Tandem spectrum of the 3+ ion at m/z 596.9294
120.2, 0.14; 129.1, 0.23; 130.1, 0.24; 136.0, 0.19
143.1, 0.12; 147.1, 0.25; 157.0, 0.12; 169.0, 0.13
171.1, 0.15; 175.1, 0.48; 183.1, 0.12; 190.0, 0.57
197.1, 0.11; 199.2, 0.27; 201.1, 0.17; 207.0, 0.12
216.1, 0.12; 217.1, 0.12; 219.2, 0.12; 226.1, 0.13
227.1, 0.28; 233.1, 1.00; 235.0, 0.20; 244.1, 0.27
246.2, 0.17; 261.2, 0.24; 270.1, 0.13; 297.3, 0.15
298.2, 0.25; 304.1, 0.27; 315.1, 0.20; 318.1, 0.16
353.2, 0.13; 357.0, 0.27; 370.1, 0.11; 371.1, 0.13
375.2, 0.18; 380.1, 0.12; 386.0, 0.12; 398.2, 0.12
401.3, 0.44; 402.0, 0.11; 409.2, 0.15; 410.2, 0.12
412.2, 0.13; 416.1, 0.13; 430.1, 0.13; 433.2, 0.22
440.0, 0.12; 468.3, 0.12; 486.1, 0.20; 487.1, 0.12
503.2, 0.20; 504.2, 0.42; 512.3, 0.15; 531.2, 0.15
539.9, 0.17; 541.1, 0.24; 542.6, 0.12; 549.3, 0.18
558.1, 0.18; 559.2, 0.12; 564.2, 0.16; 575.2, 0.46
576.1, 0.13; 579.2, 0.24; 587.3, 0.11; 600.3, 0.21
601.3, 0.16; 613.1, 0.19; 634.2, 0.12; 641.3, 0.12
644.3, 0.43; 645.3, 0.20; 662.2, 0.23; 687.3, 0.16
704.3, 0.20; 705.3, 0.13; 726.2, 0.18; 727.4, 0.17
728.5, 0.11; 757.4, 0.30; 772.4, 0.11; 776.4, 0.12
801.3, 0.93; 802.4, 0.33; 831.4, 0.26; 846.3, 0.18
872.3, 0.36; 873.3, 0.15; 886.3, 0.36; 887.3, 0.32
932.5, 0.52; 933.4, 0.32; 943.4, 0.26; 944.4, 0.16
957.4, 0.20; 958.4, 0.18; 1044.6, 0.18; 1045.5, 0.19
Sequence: [Acetyl]-M[Oxidation]QDAENVAAPEAAEER
Confidence: 98%
Monoisotopic mass: 1787.7632 Da
Precursor error: +1.8 ppm
Source protein: Eukaryotic translation initiation factor 3 subunit B (Eif3b, Q4G061)
Location: 1-16
Species: Rattus norvegicus
Measured neutral mass: 1787.766 Da
Residues the ladder does not order: D3-V7, A13-E14
Annotation:
175.1,y1
304.1,y2
504.2,y4
575.2,y5
704.3,y6
801.3,y7
401.3,y7^2
872.3,y8
943.4,y9
190.0,b1
318.1,b2
846.3,b7
687.3,y6-17
416.1,y3-17 or b3-17
433.2,y3 or b3
576.1,y5 isotope
802.4,y7 isotope
873.3,y8 isotope
944.4,y9 isotope

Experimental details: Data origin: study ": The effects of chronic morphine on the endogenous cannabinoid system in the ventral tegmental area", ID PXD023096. The sample under study is from Rattus norvegicus. Which instrument? Orbitrap Fusion Lumos. Fragment tolerance: 0.5 m/z.